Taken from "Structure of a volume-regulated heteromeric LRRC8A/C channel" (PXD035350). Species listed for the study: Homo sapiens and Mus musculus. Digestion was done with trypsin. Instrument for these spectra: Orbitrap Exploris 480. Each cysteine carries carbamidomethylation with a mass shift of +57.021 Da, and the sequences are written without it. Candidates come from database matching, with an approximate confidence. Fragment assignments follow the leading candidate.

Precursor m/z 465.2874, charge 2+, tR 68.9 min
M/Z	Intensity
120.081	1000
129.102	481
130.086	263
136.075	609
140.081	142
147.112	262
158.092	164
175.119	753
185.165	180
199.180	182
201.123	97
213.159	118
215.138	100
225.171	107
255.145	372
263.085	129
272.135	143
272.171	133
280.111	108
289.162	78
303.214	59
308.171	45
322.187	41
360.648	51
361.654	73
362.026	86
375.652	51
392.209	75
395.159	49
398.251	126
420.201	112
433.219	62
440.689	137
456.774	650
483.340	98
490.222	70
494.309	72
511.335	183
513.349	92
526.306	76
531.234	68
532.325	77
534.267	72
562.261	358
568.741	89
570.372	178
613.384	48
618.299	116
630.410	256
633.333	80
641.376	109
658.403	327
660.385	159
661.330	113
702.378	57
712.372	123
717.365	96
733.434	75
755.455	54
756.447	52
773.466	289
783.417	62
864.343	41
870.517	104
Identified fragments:
175.119: y1
272.171: y2
532.325: y4
660.385: y5
773.466: y6
398.251: b3
511.335: b4
658.403: b5
755.455: b6
158.092: y1-17
255.145: y2-17
756.447: y6-17
494.309: b4-17
641.376: b5-17
483.340: a4
630.410: a5
456.774: parent-17^2
120.081: imm F
Suggested sequence: RLQLFPR (0.99)
Modifications: none
Theoretical neutral mass: 928.5607 Da
Matched intensity: 46%
Cleavages seen: 6 of 6
Protein: Keratinocyte proline-rich protein (KPRP, Q5T749)
Location: 261-267
Residues whose order the peaks leave open: none